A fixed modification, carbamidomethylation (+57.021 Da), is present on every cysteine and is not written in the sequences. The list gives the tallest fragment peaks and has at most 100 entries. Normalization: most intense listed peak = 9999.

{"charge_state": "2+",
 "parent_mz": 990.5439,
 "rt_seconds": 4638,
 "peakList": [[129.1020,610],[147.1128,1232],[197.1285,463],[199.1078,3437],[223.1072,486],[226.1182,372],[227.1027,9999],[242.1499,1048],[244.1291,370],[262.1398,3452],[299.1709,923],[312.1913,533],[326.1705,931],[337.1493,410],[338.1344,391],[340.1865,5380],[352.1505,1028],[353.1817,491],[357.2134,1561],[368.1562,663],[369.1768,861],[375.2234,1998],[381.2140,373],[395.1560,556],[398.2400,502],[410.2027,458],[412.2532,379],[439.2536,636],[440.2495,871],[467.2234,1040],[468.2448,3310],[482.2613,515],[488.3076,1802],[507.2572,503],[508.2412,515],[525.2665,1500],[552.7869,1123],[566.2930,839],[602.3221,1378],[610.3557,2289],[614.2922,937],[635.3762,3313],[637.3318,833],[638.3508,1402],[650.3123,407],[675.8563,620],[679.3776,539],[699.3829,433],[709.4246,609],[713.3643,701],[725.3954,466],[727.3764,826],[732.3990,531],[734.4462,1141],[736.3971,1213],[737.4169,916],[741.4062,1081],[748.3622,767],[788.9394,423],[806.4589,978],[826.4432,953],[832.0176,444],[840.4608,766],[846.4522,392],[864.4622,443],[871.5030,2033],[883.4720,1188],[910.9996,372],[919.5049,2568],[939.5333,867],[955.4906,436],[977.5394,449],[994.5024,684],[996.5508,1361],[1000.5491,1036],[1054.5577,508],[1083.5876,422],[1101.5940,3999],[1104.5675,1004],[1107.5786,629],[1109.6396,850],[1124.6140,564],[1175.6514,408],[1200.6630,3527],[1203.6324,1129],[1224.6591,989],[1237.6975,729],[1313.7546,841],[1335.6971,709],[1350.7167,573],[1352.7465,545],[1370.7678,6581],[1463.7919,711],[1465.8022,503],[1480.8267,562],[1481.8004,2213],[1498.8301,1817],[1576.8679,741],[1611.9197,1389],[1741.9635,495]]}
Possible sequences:
* [+43.0058]-VPELQGLVTEHVFLLDK: 0.99
Molecular formula: C91H146N22O27; Theoretical neutral mass: 1979.0728 Da; Intensity explained: 52%; Taxon: Homo sapiens; Stretches of unproven order: P2-E3
Matched peaks: 129.1020 (y1-H2O), 147.1128 (y1), 244.1291 (y2-H2O), 262.1398 (y2), 299.1709 (LQG internal), 340.1865 (PEL internal), 357.2134 (y3-H2O), 368.1562 (TEH internal), 369.1768 (b3), 375.2234 (y3), 398.2400 (QGLV internal), 412.2532 (LQGL internal), 467.2234 (VTEH internal), 468.2448 (PELQ internal), 482.2613 (b4), 488.3076 (y4), 525.2665 (PELQG internal), 635.3762 (y5), 638.3508 (PELQGL internal), 650.3123 (b6-NH3), 734.4462 (y6), 741.4062 (y13-NH3++), 806.4589 (y14++), 871.5030 (y7), 910.9996 (y16-NH3++), 919.5049 (y16++), 1000.5491 (y8), 1083.5876 (y9-H2O), 1101.5940 (y9), 1200.6630 (y10), 1313.7546 (y11), 1352.7465 (y12-H2O), 1370.7678 (y12), 1480.8267 (y13-H2O), 1481.8004 (y13-NH3), 1498.8301 (y13), 1611.9197 (y14)

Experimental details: The sample comes from Homo sapiens. Proteolysis was carried out with trypsin. Fragmentation used: HCD.